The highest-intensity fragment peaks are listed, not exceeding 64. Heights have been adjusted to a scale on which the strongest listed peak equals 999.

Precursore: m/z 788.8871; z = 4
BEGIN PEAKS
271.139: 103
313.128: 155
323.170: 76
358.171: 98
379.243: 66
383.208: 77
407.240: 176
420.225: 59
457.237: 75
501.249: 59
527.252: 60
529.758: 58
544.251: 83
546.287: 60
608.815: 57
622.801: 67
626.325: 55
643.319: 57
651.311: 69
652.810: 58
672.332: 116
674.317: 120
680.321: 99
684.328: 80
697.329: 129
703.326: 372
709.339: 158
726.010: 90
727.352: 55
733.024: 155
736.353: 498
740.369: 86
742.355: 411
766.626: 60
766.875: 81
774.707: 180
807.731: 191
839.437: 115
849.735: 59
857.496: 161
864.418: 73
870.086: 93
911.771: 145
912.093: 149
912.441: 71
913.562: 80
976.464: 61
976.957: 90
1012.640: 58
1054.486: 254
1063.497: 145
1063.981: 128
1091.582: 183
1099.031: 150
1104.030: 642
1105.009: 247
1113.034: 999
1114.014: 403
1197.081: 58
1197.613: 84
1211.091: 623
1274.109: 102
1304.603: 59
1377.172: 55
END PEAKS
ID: LGVHPLSC[Carbamidomethyl]HGWVLGEHGDSSVPVWSGVNVA
How sure: 90%
Could also be: none close
Modifications: carbamidomethylation on C8
Molecular formula: C141H210N40O41S
Monoisotopic mass: 3151.5298 Da
Share of listed intensity explained: 49%
Bonds covered: 12 of 29
Observed mass: 3151.519 Da
Termini: one end was not made by the enzyme
Residues the ladder does not order: L1-H4, P5-H9, L13-D18, S25-A30
Fragment annotation:
546.29  y6
407.24  b4
501.25  b9++
529.76  b10++
622.80  b11++
672.33  b12++
976.46  b18++
651.31  b18+++
680.32  b19+++
1063.50  b20++
709.34  b20+++
1113.03  b21++
742.36  b21+++
774.71  b22+++
1211.09  b23++
807.73  b23+++
1054.49  b20-H2O++
1104.03  b21-H2O++
379.24  a4
271.14  int(GVN)
358.17  int(SGVN)
383.21  int(PVW)
626.33  int(PVWSGV)

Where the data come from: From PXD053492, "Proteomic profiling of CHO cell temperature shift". Source species: Cricetulus griseus. Experimental condition: strain: CHO-K1 (monoclonal antibody producing); material: cells; medium: SFM-II; treatment: 37 °C (no shift). The proteins were cleaved with trypsin. Run on Orbitrap Eclipse, fragmented with HCD.